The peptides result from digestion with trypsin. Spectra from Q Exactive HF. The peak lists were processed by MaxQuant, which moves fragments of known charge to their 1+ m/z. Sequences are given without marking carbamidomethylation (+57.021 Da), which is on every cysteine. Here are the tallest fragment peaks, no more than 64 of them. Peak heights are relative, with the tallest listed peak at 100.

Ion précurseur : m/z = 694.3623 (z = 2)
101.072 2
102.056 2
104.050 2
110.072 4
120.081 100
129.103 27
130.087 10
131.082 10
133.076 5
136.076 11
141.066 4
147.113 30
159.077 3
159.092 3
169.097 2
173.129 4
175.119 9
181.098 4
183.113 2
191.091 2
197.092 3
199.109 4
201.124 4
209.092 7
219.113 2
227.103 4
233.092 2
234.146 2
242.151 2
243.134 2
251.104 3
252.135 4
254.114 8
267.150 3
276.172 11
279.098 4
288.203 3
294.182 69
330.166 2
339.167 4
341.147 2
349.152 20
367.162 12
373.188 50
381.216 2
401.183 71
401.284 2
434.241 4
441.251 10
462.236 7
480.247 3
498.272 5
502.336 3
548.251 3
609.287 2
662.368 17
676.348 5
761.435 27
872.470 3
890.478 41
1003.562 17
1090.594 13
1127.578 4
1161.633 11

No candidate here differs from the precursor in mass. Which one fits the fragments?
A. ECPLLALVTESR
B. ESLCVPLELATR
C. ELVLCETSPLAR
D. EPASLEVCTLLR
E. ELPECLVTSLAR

D
b and y ions matched to peaks: 1 for A, 3 for B, 2 for C, 11 for D and 2 for E.

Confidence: 90%
Explained peaks: {"102.056": "a1", "175.119": "y1", "199.109": "a2", "209.092": "b2-H2O", "227.103": "b2", "288.203": "y2", "330.166": "internal SLE", "367.162": "b4-H2O", "401.284": "y3", "480.247": "b5-H2O", "502.336": "y4", "609.287": "b6-H2O", "662.368": "y5", "761.435": "y6", "872.470": "y7-H2O", "890.478": "y7", "1003.562": "y8", "1090.594": "y9", "1161.633": "y10"}